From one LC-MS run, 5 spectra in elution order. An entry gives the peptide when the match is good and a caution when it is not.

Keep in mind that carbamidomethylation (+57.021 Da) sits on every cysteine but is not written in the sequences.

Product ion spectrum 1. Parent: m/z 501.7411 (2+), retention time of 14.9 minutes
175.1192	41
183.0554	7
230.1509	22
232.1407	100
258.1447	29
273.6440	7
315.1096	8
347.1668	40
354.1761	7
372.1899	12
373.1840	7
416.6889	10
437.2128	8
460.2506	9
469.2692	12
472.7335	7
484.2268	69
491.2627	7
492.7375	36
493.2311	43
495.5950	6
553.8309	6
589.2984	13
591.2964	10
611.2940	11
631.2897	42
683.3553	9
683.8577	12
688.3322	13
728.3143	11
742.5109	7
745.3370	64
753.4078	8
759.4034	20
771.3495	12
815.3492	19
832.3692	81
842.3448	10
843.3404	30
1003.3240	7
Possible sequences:
#1 [Acetyl]-KSNFHDGR (99%)
Formula: C42H63N15O14
Fragment ions:
175.1192	41	y1
183.0554	7	none
230.1509	22	a2
232.1407	100	y2
258.1447	29	b2
273.6440	7	none
315.1096	8	none
347.1668	40	y3
354.1761	7	b3-H2O
372.1899	12	b3
373.1840	7	none
416.6889	10	y7 2+
437.2128	8	none
460.2506	9	none
469.2692	12	none
472.7335	7	none
484.2268	69	y4
491.2627	7	none
492.7375	36	precursor-H2O 2+
493.2311	43	precursor-NH3 2+
495.5950	6	none
553.8309	6	none
589.2984	13	none
591.2964	10	none
611.2940	11	none
631.2897	42	y5
683.3553	9	none
683.8577	12	none
688.3322	13	none
728.3143	11	y6-NH3
742.5109	7	none
745.3370	64	y6
753.4078	8	none
759.4034	20	none
771.3495	12	b6
815.3492	19	y7-NH3
832.3692	81	y7
842.3448	10	none
843.3404	30	none
1003.3240	7	none

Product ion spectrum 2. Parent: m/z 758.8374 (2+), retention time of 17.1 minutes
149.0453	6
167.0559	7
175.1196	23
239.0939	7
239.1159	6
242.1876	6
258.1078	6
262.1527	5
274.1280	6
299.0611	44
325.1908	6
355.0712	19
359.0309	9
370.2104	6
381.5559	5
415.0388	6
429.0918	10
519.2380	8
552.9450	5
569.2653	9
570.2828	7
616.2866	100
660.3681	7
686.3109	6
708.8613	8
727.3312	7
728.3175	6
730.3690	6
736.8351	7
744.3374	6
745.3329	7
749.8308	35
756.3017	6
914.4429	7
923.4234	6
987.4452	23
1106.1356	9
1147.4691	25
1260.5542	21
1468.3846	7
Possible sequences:
#1 QQICNQ[Deamidated]QPPCSR (45%)
#2 QQICN[Deamidated]QQPPCSR (35%)
#3 QQICNQQ[Deamidated]PPCSR (20%)
Fragment ions under the best match:
149.0453	6	none
167.0559	7	none
175.1196	23	y1
239.0939	7	none
239.1159	6	b2-H2O
242.1876	6	none
258.1078	6	internal Q[Deamidated]Q
262.1527	5	y2
274.1280	6	none
299.0611	44	none
325.1908	6	none
355.0712	19	none
359.0309	9	none
370.2104	6	b3
381.5559	5	none
415.0388	6	none
429.0918	10	none
519.2380	8	y4
552.9450	5	none
569.2653	9	none
570.2828	7	none
616.2866	100	y5
660.3681	7	none
686.3109	6	none
708.8613	8	none
727.3312	7	none
728.3175	6	none
730.3690	6	none
736.8351	7	none
744.3374	6	none
745.3329	7	none
749.8308	35	precursor-H2O 2+
756.3017	6	b6-NH3
914.4429	7	none
923.4234	6	none
987.4452	23	y8
1106.1356	9	none
1147.4691	25	y9
1260.5542	21	y10
1468.3846	7	none

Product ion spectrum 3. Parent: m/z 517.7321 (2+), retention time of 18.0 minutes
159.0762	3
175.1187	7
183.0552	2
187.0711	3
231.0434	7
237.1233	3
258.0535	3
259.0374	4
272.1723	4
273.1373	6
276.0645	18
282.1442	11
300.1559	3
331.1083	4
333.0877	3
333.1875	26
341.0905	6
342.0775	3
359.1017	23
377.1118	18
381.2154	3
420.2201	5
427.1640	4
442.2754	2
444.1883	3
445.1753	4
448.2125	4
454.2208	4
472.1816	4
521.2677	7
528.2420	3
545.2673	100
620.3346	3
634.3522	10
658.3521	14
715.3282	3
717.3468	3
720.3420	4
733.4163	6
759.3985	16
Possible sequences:
#1 CN[Deamidated]TLPDTGR (99%)
Formula: C40H67N13O17S
Fragment ions:
159.0762	3	internal TG
175.1187	7	y1
183.0552	2	none
187.0711	3	none
231.0434	7	none
237.1233	3	none
258.0535	3	b2-H2O
259.0374	4	b2-NH3
272.1723	4	none
273.1373	6	y5 2+
276.0645	18	b2
282.1442	11	none
300.1559	3	none
331.1083	4	none
333.0877	3	none
333.1875	26	y3
341.0905	6	none
342.0775	3	none
359.1017	23	b3-H2O
377.1118	18	b3
381.2154	3	none
420.2201	5	none
427.1640	4	none
442.2754	2	none
444.1883	3	none
445.1753	4	none
448.2125	4	y4
454.2208	4	none
472.1816	4	b4-H2O
521.2677	7	none
528.2420	3	y5-NH3
545.2673	100	y5
620.3346	3	none
634.3522	10	none
658.3521	14	y6
715.3282	3	none
717.3468	3	none
720.3420	4	none
733.4163	6	none
759.3985	16	y7

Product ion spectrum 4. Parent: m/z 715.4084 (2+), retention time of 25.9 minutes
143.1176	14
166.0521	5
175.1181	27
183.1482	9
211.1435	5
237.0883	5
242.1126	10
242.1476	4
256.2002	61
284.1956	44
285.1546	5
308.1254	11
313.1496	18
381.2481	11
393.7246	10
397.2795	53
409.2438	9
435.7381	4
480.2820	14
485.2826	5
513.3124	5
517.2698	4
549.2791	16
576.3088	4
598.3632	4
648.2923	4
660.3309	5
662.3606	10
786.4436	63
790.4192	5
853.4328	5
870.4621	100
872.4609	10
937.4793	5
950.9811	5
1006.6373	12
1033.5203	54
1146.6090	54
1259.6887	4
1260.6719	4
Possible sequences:
#1 K[Acetyl]LLYPLQEVER (55%)
#2 [Acetyl]-KLLYPLQEVER (40%)
Fragment ions under the best match:
143.1176	14	a1
166.0521	5	none
175.1181	27	y1
183.1482	9	internal PL-CO
211.1435	5	internal PL
237.0883	5	none
242.1126	10	none
242.1476	4	internal LQ
256.2002	61	a2
284.1956	44	b2
285.1546	5	none
308.1254	11	none
313.1496	18	none
381.2481	11	none
393.7246	10	none
397.2795	53	b3
409.2438	9	none
435.7381	4	y7 2+
480.2820	14	none
485.2826	5	none
513.3124	5	none
517.2698	4	y8 2+
549.2791	16	none
576.3088	4	none
598.3632	4	none
648.2923	4	none
660.3309	5	y5
662.3606	10	none
786.4436	63	none
790.4192	5	none
853.4328	5	y7-NH3
870.4621	100	y7
872.4609	10	none
937.4793	5	none
950.9811	5	none
1006.6373	12	none
1033.5203	54	y8
1146.6090	54	y9
1259.6887	4	y10
1260.6719	4	none

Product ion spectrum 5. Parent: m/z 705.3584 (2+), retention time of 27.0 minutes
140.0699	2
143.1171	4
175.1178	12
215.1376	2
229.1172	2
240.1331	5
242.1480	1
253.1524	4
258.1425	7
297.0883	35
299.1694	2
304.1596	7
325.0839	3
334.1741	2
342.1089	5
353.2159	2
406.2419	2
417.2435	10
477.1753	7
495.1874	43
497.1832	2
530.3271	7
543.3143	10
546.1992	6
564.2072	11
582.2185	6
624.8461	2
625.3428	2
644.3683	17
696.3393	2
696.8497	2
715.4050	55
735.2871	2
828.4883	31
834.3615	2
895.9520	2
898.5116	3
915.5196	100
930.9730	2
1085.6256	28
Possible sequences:
#1 [Carbamyl]-CYKSIANLIER (80%)
#2 CYK[Carbamyl]SIANLIER (5%)
Fragment ions under the best match:
140.0699	2	none
143.1171	4	none
175.1178	12	y1
215.1376	2	none
229.1172	2	none
240.1331	5	none
242.1480	1	none
253.1524	4	none
258.1425	7	none
297.0883	35	none
299.1694	2	internal IAN
304.1596	7	y2
325.0839	3	none
334.1741	2	none
342.1089	5	none
353.2159	2	none
406.2419	2	none
417.2435	10	y3
477.1753	7	none
495.1874	43	none
497.1832	2	none
530.3271	7	y4
543.3143	10	none
546.1992	6	none
564.2072	11	none
582.2185	6	none
624.8461	2	none
625.3428	2	none
644.3683	17	y5
696.3393	2	none
696.8497	2	precursor-NH3 2+
715.4050	55	y6
735.2871	2	none
828.4883	31	y7
834.3615	2	none
895.9520	2	none
898.5116	3	none
915.5196	100	y8
930.9730	2	none
1085.6256	28	none

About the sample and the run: The sample analysed here came from Homo sapiens. Protein amino groups acetylated, ubiquitin removed by USP2 catalytic core, freed lysine amines chemically tagged; ubiquitinated peptides isolated by COFRADIC fractionation; LC-MS/MS on Q Exactive. Experimental condition: run type: fraction series; strain: Jurkat; material: cell lysate; extract: ubiquitinated peptides (COFRADIC enrichment); method: Q Exactive. Protein digestion was performed with trypsin. The technique used to fragment the peptides was HCD.